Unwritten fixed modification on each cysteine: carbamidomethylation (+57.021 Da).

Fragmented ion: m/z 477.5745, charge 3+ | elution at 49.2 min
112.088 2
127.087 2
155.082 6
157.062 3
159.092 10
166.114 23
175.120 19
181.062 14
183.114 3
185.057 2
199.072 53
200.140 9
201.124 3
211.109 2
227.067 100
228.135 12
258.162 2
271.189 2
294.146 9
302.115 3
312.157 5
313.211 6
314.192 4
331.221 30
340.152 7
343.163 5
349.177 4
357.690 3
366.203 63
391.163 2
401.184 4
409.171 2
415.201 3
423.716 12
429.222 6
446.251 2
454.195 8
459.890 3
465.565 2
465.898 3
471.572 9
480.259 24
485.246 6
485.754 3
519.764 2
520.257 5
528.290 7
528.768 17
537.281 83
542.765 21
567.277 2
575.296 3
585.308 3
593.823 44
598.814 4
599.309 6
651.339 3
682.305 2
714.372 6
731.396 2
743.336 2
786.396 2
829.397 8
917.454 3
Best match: [+42.0106]-SDINLDWVDRR
Confidence: firm, 99%
Formula: C61H95N19O21 | Monoisotopic mass: 1429.6950 Da | Matched intensity: 75% | Bonds covered: 9 of 10 | Protein: Isopentenyl-diphosphate delta-isomerase 2 (IDI2, Q9BXS1) | Position in protein: 2-12 | Organism: Homo sapiens | Stretches of unproven order: W7-V8
Fragment matches: imm R-17 (112.088), imm W (159.092), y2(2+) (166.114), y1 (175.120), int IN-28 (200.140), b2-18 (227.067), int IN (228.135), int DW (302.115), y2-18 (313.211), y2-17 (314.192), y2 (331.221), b3-18 (340.152), int DIN (343.163), y5-17(2+) (357.690), y5(2+) (366.203), int DWV (401.184), y6-17(2+) (415.201), y6(2+) (423.716), y3-17 (429.222), y3 (446.251), b4-18 (454.195), prec-18(3+) (471.572), y7(2+) (480.259), y4-17 (528.290), y8-17(2+) (528.768), y8(2+) (537.281), b5-18 (567.277), y9-17(2+) (585.308), y9(2+) (593.823), y10(2+) (651.339), b6-18 (682.305), y5-17 (714.372), y5 (731.396), y6-17 (829.397)

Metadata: Species sampled: Homo sapiens. Digestion: trypsin. Fragmentation type: HCD.